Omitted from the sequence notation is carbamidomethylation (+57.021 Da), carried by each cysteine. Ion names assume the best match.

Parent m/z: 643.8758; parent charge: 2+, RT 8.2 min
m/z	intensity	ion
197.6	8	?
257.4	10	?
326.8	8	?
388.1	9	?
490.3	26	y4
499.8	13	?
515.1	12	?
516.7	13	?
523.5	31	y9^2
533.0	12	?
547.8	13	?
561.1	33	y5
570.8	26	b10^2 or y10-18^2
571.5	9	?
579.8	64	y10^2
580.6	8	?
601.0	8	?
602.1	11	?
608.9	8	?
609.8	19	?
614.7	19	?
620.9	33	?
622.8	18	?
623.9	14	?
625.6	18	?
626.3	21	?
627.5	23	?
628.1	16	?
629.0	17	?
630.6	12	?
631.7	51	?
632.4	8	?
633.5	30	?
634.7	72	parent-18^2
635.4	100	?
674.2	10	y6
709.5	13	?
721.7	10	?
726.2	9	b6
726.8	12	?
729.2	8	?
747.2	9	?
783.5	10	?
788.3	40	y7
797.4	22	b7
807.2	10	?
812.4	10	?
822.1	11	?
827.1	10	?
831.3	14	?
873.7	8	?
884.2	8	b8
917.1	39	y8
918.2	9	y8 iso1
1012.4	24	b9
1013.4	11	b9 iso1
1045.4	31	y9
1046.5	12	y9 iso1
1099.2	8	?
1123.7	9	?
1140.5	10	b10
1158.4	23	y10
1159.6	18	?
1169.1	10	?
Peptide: KLKENIASQQK
Confidence: 99%
Close rivals: -
Mods: none | Monoisotopic mass: 1285.7354 Da | Precursor mass error: +1.3 ppm | Explained intensity: 41% | Bond coverage: 10 of 10 | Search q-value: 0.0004 | From protein: DEAD-box ATP-dependent RNA helicase CshB (cshB, A0A2T5ILC8) | Location: 416-426 | Taxon: Trichococcus patagoniensis | Neutral mass: 1285.737 Da

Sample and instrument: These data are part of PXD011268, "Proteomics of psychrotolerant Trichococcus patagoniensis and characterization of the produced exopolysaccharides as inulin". The sample is from Trichococcus patagoniensis. Recorded for this sample: strain: DSM 18806T; material: cells; treatment: growth at 30 °C; extract: French press lysate, in-gel tryptic digest; fraction: gel slice b. Protein digestion was performed with trypsin. Acquisition details: instrument LTQ Orbitrap, fragmentation CID. Fragment m/z values are accurate only to about 0.5.